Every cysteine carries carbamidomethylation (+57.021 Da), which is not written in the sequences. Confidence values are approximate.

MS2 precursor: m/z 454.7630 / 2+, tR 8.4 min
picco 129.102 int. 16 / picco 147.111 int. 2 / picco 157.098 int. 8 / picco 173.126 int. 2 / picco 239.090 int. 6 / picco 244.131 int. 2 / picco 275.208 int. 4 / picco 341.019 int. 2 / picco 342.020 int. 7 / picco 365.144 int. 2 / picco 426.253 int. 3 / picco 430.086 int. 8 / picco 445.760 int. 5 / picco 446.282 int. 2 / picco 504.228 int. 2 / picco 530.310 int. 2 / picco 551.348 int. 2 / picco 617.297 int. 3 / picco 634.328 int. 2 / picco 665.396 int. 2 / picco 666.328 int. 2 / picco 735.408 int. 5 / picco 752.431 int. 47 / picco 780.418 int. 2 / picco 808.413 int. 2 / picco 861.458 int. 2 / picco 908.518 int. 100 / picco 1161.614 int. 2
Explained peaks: 129.102 = a2; 147.111 = y1; 157.098 = b2; 244.131 = b3; 275.208 = y2; 365.144 = internal SNY; 426.253 = y7(2+); 445.760 = precursor-18(2+); 551.348 = y4; 617.297 = b6-17; 634.328 = b6; 665.396 = y5; 735.408 = y6-17; 752.431 = y6; 908.518 = precursor
Putative IDs:
1) GVSNYLKK (99%)
Chemical formula: C41H69N11O12; Theoretical neutral mass: 907.5127 Da; Precursor error: -1.4 ppm; Measured neutral mass: 907.511 Da

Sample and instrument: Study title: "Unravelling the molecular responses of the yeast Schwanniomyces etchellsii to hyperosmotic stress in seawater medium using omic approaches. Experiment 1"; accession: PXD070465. Conditions of this sample: organism: Schwanniomyces etchellsii; strain: CECT 11406; material: yeast cells. enzyme=trypsin. Spectrometer: TripleTOF 6600+.